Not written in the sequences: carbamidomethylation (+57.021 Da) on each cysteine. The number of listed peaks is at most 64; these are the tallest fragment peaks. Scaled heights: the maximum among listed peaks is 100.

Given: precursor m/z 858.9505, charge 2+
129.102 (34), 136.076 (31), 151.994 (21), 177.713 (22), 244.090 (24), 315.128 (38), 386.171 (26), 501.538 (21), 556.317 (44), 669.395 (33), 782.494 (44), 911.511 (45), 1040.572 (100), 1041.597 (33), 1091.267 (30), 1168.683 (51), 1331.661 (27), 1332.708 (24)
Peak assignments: 136.076 imm(Y) | 244.090 b2 | 315.128 b3 | 386.171 b4 | 556.317 y5 | 669.395 y6 | 782.494 y7 | 1040.572 y9 | 1168.683 y10
Candidates: {"QDAAYKEEILPNAVR": 0.99}
PTMs: none; Error: +1.3 ppm; Bonds covered: 8 of 14; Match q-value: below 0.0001; Organism: Streptococcus pneumoniae; Neutral mass: 1715.886 Da

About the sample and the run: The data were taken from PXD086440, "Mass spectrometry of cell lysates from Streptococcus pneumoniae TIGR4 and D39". The study's record names Streptococcus pneumoniae TIGR4 and Streptococcus pneumoniae D39. Proteolysis: trypsin. Spectra were acquired on Q Exactive HF.